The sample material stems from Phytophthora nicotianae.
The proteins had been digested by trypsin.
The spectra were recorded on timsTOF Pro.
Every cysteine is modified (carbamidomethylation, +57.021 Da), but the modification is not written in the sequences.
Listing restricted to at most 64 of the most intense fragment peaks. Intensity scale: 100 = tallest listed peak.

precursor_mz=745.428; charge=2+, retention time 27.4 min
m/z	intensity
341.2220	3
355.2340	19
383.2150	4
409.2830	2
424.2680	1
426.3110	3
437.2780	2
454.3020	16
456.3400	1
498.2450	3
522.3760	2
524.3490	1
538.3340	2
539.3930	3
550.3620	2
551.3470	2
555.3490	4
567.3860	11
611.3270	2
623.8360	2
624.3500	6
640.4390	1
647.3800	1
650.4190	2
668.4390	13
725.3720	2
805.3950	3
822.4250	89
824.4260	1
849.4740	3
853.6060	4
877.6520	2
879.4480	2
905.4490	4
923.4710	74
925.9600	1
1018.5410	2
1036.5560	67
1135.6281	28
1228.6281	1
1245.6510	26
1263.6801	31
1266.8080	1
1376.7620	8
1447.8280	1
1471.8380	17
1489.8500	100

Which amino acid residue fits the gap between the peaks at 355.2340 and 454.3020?
The two peaks differ by 99.0680; this matches valine (V), residue mass 99.0684.

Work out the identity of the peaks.
ion	m/z
b3	355.2340
y3	383.2150
a4	426.3110
b4-NH3	437.2780
b4	454.3020
y4	498.2450
a5	539.3930
b5-NH3	550.3620
b5	567.3860
y5	611.3270
y11-NH3++	623.8360
a6	640.4390
b6-H2O	650.4190
b6	668.4390
y6	725.3720
y7-NH3	805.3950
y7	822.4250
y8-H2O	905.4490
y8	923.4710
y9-H2O	1018.5410
y9	1036.5560
y10	1135.6281
y11	1263.6801
y12	1376.7620
prec	1489.8500

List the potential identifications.
LLQVLTPNLDHAR (confident, 99%)